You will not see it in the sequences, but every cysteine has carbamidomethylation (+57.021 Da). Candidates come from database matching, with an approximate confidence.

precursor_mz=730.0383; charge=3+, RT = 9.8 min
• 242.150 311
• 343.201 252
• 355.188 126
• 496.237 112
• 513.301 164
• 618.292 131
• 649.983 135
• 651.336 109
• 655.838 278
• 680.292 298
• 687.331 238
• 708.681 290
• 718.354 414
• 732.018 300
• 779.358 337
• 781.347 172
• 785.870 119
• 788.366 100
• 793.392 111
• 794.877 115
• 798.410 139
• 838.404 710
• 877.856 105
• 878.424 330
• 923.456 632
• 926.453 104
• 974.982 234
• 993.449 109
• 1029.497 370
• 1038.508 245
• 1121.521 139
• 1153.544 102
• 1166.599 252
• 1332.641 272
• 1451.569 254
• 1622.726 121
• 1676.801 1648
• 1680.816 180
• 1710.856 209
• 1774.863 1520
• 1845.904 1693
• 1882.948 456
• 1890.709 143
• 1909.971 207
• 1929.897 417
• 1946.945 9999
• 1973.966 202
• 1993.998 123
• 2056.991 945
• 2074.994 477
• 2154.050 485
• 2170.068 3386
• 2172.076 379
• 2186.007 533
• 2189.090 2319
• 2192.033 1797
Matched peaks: 680.29 y5, 779.36 y6 +V, 878.42 y7 +V, 993.45 y8 +D, 618.29 y10^2+ +NK, 1332.64 y11 +P, 794.88 y13^2+ +QQ, 838.40 y14^2+ +S, 1774.86 y15 +V, 1845.90 y16 +A, 923.46 y16^2+, 1946.95 y17 +T, 2074.99 y18 +Q, 242.15 b2 +LQ, 343.20 b3 +T, 513.30 b5 +AV, 655.84 b12^2+, 785.87 y13-H2O^2+, 1710.86 y15-CH4SO, 1882.95 y17-CH4SO, 1929.90 y17-NH3, 2056.99 y18-H2O, 1029.50 y18-NH3^2+
Peptide candidates:
1) LQTAVSQQPNKDVVEQM[+15.9949]EK: 99%
Molecular formula: C91H154N26O34S
Precursor mass error: +4.1 ppm
Explained intensity: 57%
Cleavages seen: 12 of 18
From protein: Kinectin (Ktn1, Q61595)
Location: 720-738
Protein's organism: Mus musculus
Measured neutral mass: 2187.093 Da

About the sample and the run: Sample source (organism): Mus musculus. Camk2a+ excitatory neurons in mice were labelled in vivo with a cell-type-specific BONCAT tool (mutant PheRS expressed under Camk2a-Cre), brain regions were dissected, and labelled nascent proteins were enriched and analysed by LC-MS. These runs compare cortex from a BONCAT transgenic mouse with a wild-type background control to identify labelled neuronal proteins. Conditions of this sample: extract: BONCAT-labelled protein enrichment (DBCO beads). Protease for the digest: trypsin. Spectrometer: timsTOF Pro.